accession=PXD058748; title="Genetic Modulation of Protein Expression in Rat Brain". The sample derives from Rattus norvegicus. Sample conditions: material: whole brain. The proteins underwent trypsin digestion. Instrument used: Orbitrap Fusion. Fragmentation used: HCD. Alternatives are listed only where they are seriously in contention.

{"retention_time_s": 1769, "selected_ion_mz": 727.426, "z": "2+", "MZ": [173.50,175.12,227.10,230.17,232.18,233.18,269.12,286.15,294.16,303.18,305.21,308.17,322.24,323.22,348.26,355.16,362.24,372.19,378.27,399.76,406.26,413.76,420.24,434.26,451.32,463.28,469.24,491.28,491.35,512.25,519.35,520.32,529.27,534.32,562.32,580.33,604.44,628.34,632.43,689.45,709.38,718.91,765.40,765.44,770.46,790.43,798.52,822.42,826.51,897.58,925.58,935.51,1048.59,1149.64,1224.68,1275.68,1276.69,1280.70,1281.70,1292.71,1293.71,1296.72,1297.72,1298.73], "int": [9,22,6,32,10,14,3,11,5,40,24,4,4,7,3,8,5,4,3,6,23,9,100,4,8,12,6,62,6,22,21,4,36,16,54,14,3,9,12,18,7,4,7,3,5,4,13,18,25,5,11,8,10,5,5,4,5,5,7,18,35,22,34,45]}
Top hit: [+304.2071]-TLIGHVPEQR
Certainty: 99%
Molecular formula: C58[13C]7H109N17[15N]2O18; Bonds covered: 8 of 9; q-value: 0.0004; Observed mass: 1452.837 Da; Residues the ladder does not order: P7-E8
Identified fragments: 175.12 y1 | 286.15 y2-NH3 | 294.16 GHV internal | 303.18 y2 | 305.21 tag ion | 308.17 IGH internal | 355.16 PEQ internal | 378.27 a1 | 406.26 b1 | 413.76 b5++ | 491.35 a2 | 512.25 y4-NH3 | 519.35 b2 | 529.27 y4 | 604.44 a3 | 628.34 y5 | 632.43 b3 | 689.45 b4 | 718.91 parent-NH3++ | 765.40 y6 | 798.52 a5 | 822.42 y7 | 826.51 b5 | 897.58 a6 | 925.58 b6 | 935.51 y8 | 1048.59 y9